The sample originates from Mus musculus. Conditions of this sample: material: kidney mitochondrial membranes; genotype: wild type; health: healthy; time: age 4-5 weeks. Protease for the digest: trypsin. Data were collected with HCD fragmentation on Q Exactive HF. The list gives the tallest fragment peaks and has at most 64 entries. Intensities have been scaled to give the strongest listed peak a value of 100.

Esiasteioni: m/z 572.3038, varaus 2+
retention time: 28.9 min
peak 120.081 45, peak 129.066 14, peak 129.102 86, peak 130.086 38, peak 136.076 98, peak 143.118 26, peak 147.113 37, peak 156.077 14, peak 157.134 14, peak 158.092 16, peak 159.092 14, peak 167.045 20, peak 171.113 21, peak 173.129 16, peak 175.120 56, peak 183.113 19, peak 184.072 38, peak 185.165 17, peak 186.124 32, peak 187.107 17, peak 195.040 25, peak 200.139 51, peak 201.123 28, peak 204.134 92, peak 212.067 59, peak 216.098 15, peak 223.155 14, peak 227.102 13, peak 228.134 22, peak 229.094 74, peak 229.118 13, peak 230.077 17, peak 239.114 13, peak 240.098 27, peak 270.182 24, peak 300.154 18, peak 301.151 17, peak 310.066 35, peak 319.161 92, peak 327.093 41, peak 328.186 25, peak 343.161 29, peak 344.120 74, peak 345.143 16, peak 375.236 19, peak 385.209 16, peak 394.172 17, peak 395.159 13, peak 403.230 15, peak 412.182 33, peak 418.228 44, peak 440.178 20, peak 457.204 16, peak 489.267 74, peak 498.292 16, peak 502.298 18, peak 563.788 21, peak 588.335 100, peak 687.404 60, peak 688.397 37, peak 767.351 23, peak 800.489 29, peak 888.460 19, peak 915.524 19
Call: NNDLVVAVN(+0.98)GK 99%
PTMs: deamidation on N9; Elemental formula: C48H82N14O18; Matched intensity: 60%; Bond coverage: 9 of 10; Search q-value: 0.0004; From protein: Na(+)/H(+) exchange regulatory cofactor NHE-RF3 (Pdzk1, Q9JIL4); Measured neutral mass: 1142.593 Da; Order not shown by the fragments: none
Fragment assignments:
m/z 147.113: y1
m/z 204.134: y2
m/z 319.161: y3
m/z 418.228: y4
m/z 489.267: y5
m/z 588.335: y6
m/z 687.404: y7
m/z 800.489: y8
m/z 915.524: y9
m/z 229.094: b2
m/z 344.120: b3
m/z 457.204: b4
m/z 129.102: y1-H2O
m/z 130.086: y1-NH3
m/z 186.124: y2-H2O
m/z 187.107: y2-NH3
m/z 301.151: y3-H2O
m/z 212.067: b2-NH3
m/z 327.093: b3-NH3
m/z 440.178: b4-NH3
m/z 563.788: prec-NH3^2
m/z 143.118: internal VA-CO
m/z 171.113: internal VA
m/z 201.123: internal DL-CO
m/z 229.118: internal DL
m/z 230.077: internal ND
m/z 270.182: internal VVA
m/z 328.186: internal DLV
m/z 343.161: internal NDL
m/z 385.209: internal VAVN(+0.98)